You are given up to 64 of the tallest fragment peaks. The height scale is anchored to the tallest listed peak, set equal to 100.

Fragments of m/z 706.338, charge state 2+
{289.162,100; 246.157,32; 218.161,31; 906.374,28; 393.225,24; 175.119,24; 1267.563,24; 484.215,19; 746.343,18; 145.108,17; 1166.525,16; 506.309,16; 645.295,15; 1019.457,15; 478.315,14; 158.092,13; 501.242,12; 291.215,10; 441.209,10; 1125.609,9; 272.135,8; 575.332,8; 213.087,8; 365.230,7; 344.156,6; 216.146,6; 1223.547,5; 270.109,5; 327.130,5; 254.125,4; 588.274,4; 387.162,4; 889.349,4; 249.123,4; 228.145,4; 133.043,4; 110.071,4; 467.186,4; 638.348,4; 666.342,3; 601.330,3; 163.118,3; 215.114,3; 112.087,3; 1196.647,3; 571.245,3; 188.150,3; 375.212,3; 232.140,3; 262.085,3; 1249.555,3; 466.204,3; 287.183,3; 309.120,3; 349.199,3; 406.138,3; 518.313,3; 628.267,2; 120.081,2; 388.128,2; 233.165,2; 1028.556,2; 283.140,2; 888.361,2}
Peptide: (+144.10)-TFLC(+57.02)TGSPDGGR
Match confidence: 0.99
PTMs: an iTRAQ 4-plex tag on the N-terminus and carbamidomethylation on C4 | Theoretical neutral mass: 1410.6683 Da | Share of listed intensity explained: 78% | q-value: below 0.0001 | Measured neutral mass: 1410.661 Da
Explained peaks: y3+ (289.162) | b1+ (246.157) | a1+ (218.161) | y9+ (906.374) | b2+ (393.225) | y1+ (175.119) | y5-NH3+ (484.215) | y8+ (746.343) | tag ion (145.108) | y11+ (1166.525) | b3+ (506.309) | y7+ (645.295) | y10+ (1019.457) | a3+ (478.315) | y1-NH3+ (158.092) | y5+ (501.242) | y3-NH3+ (272.135) | int(PD) (213.087) | a2+ (365.230) | int(PDG) (270.109) | int(PDGG) (327.130) | y6+ (588.274) | y4-NH3+ (387.162) | y9-NH3+ (889.349) | imm. C(cam) (133.043) | a4+ (638.348) | b4+ (666.342) | y2-NH3+ (215.114) | imm. R-NH3 (112.087) | y6-NH3+ (571.245) | b2-H2O+ (375.212) | y2+ (232.140) | int(C(+57.02)T) (262.085) | int(C(+57.02)TGS) (406.138) | y7-NH3+ (628.267) | imm. F (120.081) | y9-H2O+ (888.361)

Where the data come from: Organism(s): Mus musculus. Sample details: material: sperm; itraq mix: Cmtm4 knockout and wild type. The proteins underwent trypsin digestion. The mass spectrometer was Q Exactive.